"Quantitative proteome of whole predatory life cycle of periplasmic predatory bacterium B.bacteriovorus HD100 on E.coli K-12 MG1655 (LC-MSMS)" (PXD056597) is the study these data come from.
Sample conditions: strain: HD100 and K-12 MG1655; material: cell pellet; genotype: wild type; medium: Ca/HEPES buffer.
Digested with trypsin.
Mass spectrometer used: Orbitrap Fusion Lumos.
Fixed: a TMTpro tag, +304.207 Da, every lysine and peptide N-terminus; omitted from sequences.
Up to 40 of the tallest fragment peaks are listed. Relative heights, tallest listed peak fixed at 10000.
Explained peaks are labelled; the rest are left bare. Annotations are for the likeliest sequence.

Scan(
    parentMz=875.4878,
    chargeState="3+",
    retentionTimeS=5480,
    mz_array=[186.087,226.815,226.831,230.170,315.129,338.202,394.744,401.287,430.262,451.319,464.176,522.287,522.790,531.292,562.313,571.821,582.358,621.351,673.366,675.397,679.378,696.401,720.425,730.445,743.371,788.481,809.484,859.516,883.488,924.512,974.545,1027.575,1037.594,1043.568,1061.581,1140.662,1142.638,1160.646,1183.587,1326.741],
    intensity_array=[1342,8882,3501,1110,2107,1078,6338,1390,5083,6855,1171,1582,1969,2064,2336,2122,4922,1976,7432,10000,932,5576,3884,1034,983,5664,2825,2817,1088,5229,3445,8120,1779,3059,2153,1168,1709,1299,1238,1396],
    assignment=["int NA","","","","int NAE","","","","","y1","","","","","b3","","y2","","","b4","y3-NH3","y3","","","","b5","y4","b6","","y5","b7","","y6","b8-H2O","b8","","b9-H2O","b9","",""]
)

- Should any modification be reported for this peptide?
  No, none to report.

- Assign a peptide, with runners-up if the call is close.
  GAELLADSVNAELLDLNMK
Est. probability: 0.99

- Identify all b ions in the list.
  b3, b4, b5, b6, b7, b8 and b9.

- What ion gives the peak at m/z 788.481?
  What appears at m/z 788.481 is b5, namely the first 5 residues (GAELL), charge 1+.

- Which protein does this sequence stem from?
  DNA repair protein RecN (recN, Q6MII4), residues 381 to 399.